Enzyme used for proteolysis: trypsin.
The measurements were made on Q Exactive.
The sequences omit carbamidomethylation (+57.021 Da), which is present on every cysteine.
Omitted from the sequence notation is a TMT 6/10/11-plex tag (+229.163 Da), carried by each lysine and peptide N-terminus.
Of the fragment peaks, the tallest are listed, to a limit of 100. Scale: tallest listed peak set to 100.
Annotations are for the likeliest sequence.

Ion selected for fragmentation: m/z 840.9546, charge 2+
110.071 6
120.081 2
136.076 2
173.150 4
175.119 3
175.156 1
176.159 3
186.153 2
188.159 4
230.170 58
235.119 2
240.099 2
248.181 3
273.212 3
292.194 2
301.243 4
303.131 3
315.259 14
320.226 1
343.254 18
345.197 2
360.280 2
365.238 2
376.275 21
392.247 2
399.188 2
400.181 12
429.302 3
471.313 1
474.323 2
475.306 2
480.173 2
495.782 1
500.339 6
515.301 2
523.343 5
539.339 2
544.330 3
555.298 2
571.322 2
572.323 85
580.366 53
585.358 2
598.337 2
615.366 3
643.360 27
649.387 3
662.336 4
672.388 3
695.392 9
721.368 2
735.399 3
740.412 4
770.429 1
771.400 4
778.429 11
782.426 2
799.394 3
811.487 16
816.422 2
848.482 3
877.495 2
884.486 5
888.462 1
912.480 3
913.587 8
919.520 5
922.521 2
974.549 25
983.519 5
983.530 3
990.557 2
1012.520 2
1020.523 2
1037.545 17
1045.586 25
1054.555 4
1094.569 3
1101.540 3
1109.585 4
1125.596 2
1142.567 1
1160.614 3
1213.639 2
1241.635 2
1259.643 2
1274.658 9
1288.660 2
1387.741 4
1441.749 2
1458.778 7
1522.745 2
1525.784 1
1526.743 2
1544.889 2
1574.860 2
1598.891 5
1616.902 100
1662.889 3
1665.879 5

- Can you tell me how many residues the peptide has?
  Residues: 11.

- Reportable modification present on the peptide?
  Yes, oxidation on M7.

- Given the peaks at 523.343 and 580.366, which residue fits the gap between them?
  The spacing comes out at 57.023. That corresponds to glycine (G), residue mass 57.021.

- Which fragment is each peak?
  y(1)	376.275
y(2)	523.343
y(3)	580.366
y(4)	695.392
y(8)	1109.585
y(8)++	555.298
b(1)	343.254
b(3)	572.323
b(4)	643.360
b(5)	740.412
b(8)	1101.540
y(5)-CH4SO	778.429
y(6)-CH4SO	877.495
y(7)-CH4SO	974.549
y(8)-CH4SO	1045.586
y(9)-CH4SO	1160.614
y(10)-CH4SO	1274.658
b(7)-CH4SO	922.521
b(8)-CH4SO	1037.545
b(9)-CH4SO	1094.569
b(10)-CH4SO	1241.635
a(1)	315.259
a(2)	429.302
a(3)	544.330
a(4)	615.366
immonium F	120.081
intact tag	230.170

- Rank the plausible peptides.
  INDAPVM[Oxidation]DGFK (99%)

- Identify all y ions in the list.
  y1, y2, y3, y4 and y8.